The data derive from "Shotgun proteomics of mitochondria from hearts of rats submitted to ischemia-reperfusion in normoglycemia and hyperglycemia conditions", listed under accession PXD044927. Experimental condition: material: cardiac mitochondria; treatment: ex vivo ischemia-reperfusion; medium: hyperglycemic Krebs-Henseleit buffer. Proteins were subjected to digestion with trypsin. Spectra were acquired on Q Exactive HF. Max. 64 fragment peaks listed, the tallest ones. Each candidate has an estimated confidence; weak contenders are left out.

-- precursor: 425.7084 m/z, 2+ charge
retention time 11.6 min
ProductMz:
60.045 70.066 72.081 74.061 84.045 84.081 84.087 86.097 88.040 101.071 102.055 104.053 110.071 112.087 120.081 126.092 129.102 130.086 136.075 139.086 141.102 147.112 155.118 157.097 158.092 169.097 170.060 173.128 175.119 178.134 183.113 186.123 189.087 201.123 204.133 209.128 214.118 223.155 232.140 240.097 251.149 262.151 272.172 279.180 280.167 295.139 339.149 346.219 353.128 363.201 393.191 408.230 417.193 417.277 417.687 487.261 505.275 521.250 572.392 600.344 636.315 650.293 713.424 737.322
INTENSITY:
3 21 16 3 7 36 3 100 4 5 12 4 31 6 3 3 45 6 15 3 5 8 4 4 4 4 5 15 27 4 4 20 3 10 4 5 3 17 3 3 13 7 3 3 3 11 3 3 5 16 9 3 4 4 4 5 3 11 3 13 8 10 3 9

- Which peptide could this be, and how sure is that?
  LSEQMSR (confidence 99%)

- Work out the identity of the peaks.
  175.119 y1, 262.151 y2, 393.191 y3, 521.250 y4, 650.293 y5, 737.322 y6, 201.123 b2, 158.092 y1-NH3, 183.113 b2-H2O, 173.128 a2, 417.193 prec-NH3++, 60.045 imm(S), 84.045 imm(E-H2O), 86.097 imm(L/I), 101.071 imm(Q), 102.055 imm(E), 104.053 imm(M), 112.087 imm(R-NH3)

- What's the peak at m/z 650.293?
  That's y5 at m/z 650.293, in other words the last 5 residues (EQMSR), charge 1+.